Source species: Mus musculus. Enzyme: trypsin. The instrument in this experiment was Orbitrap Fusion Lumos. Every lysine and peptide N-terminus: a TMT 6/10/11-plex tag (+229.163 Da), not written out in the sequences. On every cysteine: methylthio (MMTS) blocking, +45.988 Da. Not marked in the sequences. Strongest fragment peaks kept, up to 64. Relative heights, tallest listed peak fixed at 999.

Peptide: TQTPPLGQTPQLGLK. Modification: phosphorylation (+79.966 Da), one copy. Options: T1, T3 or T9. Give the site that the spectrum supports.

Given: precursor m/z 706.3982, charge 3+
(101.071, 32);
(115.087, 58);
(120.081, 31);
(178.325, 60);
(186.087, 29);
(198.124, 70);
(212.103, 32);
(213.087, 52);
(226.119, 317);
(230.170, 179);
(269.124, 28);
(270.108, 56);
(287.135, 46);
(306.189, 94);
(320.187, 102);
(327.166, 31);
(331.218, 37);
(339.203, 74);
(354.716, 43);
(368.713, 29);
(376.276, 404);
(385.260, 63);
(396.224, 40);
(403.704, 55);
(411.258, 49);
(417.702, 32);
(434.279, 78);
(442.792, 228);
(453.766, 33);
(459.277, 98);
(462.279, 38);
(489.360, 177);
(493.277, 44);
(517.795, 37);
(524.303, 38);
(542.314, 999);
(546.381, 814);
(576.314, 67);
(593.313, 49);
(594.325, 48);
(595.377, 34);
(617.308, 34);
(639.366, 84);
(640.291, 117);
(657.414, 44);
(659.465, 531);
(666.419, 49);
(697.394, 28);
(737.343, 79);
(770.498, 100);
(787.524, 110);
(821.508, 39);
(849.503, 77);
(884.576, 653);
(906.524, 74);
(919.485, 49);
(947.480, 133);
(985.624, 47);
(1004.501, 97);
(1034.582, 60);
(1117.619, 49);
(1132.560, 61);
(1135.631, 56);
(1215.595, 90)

Modified at T3: TQT[Phospho]PPLGQTPQLGLK. Ion(s) b1+ at 331.218 and b2+ at 459.277: match for T3, no match for T1. A modification at T3 accounts for b3+ at 640.291, b6+ at 947.480 and b7+ at 1004.501, whereas one at T9 does not.

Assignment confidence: very high, 99%
Interpreted peaks: {"101.071": "immonium Q", "186.087": "internal-GQ", "198.124": "internal-PQ-CO", "226.119": "internal-PQ", "230.170": "intact tag", "269.124": "internal-GQT-H2O", "287.135": "internal-GQT", "327.166": "internal-QTP", "331.218": "b1+", "339.203": "internal-PQL", "376.276": "y1+", "396.224": "internal-PLGQ", "434.279": "y6-NH3++", "442.792": "y6++", "459.277": "b2+", "489.360": "y2+", "493.277": "internal-PPLGQ", "542.314": "b3-H3PO4+", "546.381": "y3+", "594.325": "internal-PPLGQT", "639.366": "b4-H3PO4+", "640.291": "b3+", "659.465": "y4+", "737.343": "b4+", "770.498": "y5-NH3+", "787.524": "y5+", "849.503": "b6-H3PO4+", "884.576": "y6+", "906.524": "b7-H3PO4+", "919.485": "a6+", "947.480": "b6+", "985.624": "y7+", "1004.501": "b7+", "1034.582": "b8-H3PO4+", "1132.560": "b8+", "1135.631": "b9-H3PO4+", "1215.595": "b9-H2O+"}